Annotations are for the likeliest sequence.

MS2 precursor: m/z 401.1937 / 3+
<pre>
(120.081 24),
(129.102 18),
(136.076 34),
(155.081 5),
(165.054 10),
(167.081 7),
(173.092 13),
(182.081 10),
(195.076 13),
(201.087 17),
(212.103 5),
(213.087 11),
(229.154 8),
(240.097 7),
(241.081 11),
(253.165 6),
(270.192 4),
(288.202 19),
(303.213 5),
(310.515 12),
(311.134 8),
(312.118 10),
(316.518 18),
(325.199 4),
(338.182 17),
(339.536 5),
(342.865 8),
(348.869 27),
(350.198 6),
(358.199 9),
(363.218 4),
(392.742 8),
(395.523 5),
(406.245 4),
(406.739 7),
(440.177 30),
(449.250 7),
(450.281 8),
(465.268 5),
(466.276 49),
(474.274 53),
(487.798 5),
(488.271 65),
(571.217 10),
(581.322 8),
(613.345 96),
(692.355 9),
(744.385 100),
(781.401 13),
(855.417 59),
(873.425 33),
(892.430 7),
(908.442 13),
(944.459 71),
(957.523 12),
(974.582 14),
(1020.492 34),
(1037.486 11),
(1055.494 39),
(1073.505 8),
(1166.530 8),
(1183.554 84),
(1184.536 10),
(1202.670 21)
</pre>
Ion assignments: y1 +Y = 182.081; y2 +R = 338.182; y3 +K = 466.276; y4 +F = 613.345; y5 +M = 744.385; y6 +E = 873.425; y7 +A = 944.459; y8 +E = 1073.505; b8 = 1020.492; y3-NH3 = 449.250; y6-H2O = 855.417; y8-H2O = 1055.494; b2-H2O = 240.097; b2-NH3 = 241.081; b3-H2O = 311.134; b3-NH3 = 312.118; b4-H2O = 440.177; b5-H2O = 571.217; int(EA-CO) = 173.092; int(EA) = 201.087; imm. F = 120.081; imm. Y = 136.076
Top candidate: QEAEMFKRY - 0.99
Mods: none
Formula: C53H80N14O16S
Calculated mass: 1200.5597 Da
Precursor mass error: -0.4 ppm
Explained intensity: 54%
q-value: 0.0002
Protein match: Jouberin (AHI1, Q8N157)
Location: 925-933
Neutral mass: 1200.559 Da

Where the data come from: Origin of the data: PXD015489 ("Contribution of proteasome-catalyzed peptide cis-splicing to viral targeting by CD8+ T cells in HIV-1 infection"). The material is from Homo sapiens. Sample conditions: strain: C8166; material: T cell line cells; treatment: uninfected; extract: HLA class I-bound peptides (W6/32 immunoprecipitation). Keep in mind that nobody digested this sample with a protease before measuring it. Source instrument: Orbitrap Fusion Lumos.